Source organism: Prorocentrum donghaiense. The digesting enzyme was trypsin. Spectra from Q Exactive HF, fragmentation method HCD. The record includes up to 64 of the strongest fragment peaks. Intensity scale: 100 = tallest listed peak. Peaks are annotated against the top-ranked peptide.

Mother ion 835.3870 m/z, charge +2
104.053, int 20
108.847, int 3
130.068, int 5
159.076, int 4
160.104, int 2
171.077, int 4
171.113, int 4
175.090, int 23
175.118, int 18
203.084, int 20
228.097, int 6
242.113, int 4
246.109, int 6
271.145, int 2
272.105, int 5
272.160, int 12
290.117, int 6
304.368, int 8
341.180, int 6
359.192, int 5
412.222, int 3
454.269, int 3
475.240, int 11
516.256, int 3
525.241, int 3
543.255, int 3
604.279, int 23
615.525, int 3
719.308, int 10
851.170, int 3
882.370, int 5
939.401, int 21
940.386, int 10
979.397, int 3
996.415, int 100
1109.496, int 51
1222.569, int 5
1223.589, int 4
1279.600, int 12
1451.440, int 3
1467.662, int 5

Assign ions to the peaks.
996.42 y(8), 1109.50 y(9), 604.28 y(4), 175.09 a(2), 104.05 immonium M, 203.08 b(2), 175.12 y(1), 1279.60 y(11), 272.16 internal TGL, 475.24 y(3), 719.31 y(5), 246.11 internal STG, 290.12 b(3), 228.10 internal STG-H2O, 272.11 b(3)-H2O, 359.19 internal STGL, 882.37 y(6), 159.08 internal AS, 171.11 internal GL, 543.26 b(6)-H2O

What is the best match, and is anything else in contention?
MASTGLLGGYDENWR (confidence 0.99)

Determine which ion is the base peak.
m/z 996.415 = y(8); the last 8 residues (GGYDENWR), charge 1+.

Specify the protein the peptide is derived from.
Chlorophyll a-b binding protein, chloroplastic (PCOR1329_LOCUS59133, A0ABN9VLE0, Prorocentrum cordatum), residues 196 to 210.